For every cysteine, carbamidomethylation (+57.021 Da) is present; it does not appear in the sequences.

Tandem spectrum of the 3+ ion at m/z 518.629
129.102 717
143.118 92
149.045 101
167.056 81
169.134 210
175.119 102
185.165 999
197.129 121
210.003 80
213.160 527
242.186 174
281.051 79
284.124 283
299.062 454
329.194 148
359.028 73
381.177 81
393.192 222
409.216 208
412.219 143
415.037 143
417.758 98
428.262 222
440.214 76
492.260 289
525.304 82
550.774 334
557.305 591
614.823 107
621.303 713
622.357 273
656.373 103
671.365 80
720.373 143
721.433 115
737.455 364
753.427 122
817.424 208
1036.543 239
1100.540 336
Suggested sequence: IVLKPGEPVEVAM(ox)R - high
Mods: oxidation on M13
Formula: C69H120N18O20S
Calculated monoisotopic mass: 1552.8647 Da
Share of listed intensity explained: 75%
Cleavages seen: 9 of 13
Protein's organism: Cupriavidus necator
Identified fragments: 169.134 int. PV-CO, 175.119 y1, 185.165 a2, 197.129 int. PV, 213.160 b2, 242.186 int. LK, 284.124 int. PGE, 329.194 y3-CH4SO, 381.177 int. PGEP, 393.192 y3, 409.216 y7++, 412.219 int. KPGE, 417.758 b8++, 428.262 y4-CH4SO, 492.260 y4, 550.774 y10++, 557.305 y5-CH4SO, 614.823 y11++, 621.303 y5, 656.373 y6-CH4SO, 671.365 y12++, 720.373 y6, 737.455 b7, 753.427 y7-CH4SO, 817.424 y7, 1036.543 y10-CH4SO, 1100.540 y10

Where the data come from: Derived from Cupriavidus necator H16. Conditions of this sample: strain: H16 (DSM 428); genome: GCA_000009285.2; material: whole cells; setting: chemostat steady state; medium: minimal medium, ammonium limitation (fructose carbon source); dilution rate: 0.25 per hour. The protein sample was treated with trypsin for digestion. For these measurements the instrument was Q Exactive HF and fragmentation was done by HCD.